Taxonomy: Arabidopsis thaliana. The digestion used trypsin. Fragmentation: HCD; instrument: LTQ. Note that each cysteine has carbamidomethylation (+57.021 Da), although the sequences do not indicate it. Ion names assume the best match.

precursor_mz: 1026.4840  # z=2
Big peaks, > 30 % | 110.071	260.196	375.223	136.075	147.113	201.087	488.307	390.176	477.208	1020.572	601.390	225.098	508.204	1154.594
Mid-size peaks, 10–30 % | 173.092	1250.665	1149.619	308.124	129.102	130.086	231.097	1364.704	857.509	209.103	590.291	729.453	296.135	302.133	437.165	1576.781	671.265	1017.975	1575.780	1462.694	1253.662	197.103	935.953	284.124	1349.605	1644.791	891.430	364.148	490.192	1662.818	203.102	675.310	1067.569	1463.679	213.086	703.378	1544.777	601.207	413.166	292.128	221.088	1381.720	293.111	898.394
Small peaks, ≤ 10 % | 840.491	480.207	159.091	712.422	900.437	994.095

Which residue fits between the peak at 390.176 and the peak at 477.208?
The distance between the peaks is 87.032, which fits the residue mass of serine (S), 87.032.

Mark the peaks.
  390.176 y3
  477.208 y4
  590.291 y5
  703.378 y6
  1067.569 y9
  1154.594 y10
  1253.662 y11
  1381.720 y12
  1544.777 y13
  308.124 b3
  437.165 b4
  508.204 b5
  671.265 b6
  898.394 b8
  1349.605 b12
  675.310 b12++
  1462.694 b13
  1575.780 b14
  1662.818 b15
  900.437 b16++
  935.953 b17++
  1364.704 y12-NH3
  490.192 b5-H2O
  1644.791 b15-H2O
  891.430 b16-H2O++
  480.207 a5
  1017.975 prec-NH3++
  173.092 internal-EA-CO
  197.103 internal-SH-CO
  201.087 internal-EA
  209.103 internal-HA
  225.098 internal-SH
  292.128 internal-YQ
  293.111 internal-YE
  296.135 internal-SHA
  364.148 internal-YEA
  110.071 H immonium
  136.075 Y immonium
  1576.781 b14 isotope

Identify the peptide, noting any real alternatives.
SGYEAYQVSHNLLLSHAY
Chance of being right: 0.90

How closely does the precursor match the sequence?
The m/z should be 1026.4947 in theory, so the error is -10.4 ppm.

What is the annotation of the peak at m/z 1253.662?
What appears at m/z 1253.662 is y11, namely the last 11 residues (VSHNLLLSHAY), charge 1+.

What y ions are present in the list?
y3, y4, y5, y6, y9, y10, y11, y12 and y13.